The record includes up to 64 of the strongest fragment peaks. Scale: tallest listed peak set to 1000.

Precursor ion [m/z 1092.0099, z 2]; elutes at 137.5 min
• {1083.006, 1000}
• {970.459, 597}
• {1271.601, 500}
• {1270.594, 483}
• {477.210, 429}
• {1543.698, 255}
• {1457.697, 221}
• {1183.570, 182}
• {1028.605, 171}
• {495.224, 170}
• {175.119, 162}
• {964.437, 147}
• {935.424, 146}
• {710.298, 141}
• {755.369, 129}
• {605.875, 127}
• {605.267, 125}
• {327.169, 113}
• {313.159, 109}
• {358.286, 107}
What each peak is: 175.119 y(1), 755.369 y(7), 970.459 y(9), 1183.570 y(11), 1270.594 y(12), 1543.698 y(14), 935.424 y(17)(2+), 495.224 b(5)-NH3, 710.298 b(7)-NH3, 1083.006 precursor-H2O(2+), 1271.601 y(12)+i
Match: QQGPTQSWSNVNTGTTGTYR 90%
Modified residues: none; Precursor error: +0.6 ppm; Cleavages seen: 7 of 19; From protein: Uncharacterized protein (TRIADDRAFT_62006, B3SCK6); Measured neutral mass: 2182.005 Da; Order taken from the database: Q1-G3, P4-Q6, S7-W8, N10-V11, N12-T13, G14-Y19

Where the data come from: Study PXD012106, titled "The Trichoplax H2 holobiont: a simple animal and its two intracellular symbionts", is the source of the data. Derived from Trichoplax sp. H2. Conditions of this sample: material: whole animals. Digestion protease: trypsin. How were the spectra acquired? On Q Exactive, using HCD.